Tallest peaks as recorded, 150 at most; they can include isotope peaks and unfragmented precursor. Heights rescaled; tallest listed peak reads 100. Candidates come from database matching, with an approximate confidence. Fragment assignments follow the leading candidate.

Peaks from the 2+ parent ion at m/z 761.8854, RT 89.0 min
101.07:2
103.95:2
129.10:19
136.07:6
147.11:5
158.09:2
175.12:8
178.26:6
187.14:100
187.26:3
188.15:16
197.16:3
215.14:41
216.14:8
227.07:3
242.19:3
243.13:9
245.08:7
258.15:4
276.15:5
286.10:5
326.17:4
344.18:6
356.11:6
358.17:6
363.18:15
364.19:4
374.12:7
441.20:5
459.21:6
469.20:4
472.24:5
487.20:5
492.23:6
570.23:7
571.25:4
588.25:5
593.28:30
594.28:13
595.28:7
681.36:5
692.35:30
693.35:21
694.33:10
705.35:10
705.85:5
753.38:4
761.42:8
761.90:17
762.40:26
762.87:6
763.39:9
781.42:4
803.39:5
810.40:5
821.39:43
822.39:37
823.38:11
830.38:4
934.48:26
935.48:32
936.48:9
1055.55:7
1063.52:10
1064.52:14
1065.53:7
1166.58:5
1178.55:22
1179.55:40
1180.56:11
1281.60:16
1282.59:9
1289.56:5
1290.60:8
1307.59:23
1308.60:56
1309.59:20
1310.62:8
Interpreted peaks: 147.11 = y1, 276.15 = y2, 681.36 = y5, 810.40 = y6, 1166.58 = y9, 1281.60 = y10, 705.35 = y11^2+, 242.19 = b2, 472.24 = b4, 258.15 = y2-H2O, 753.38 = parent-NH3^2+, 761.90 = parent^2+, 101.07 = immonium Q, 136.07 = immonium Y, 705.85 = y11^2+ M+1, 762.40 = parent^2+ M+1, 1282.59 = y10 M+1
Leading candidate: LKDDQLEYLEEK
Confidence in the match: 90%
Mods: none
Calculated monoisotopic mass: 1521.7563 Da
Precursor error: -0.0 ppm
Cleavages seen: 8 of 11
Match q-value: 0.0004
Observed mass: 1521.756 Da
Order taken from the database: Q5-L6, Y8-E10

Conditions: Recorded for this sample: organism: Saccharomyces cerevisiae. Proteins were cut into peptides with trypsin. The fragments were produced by HCD.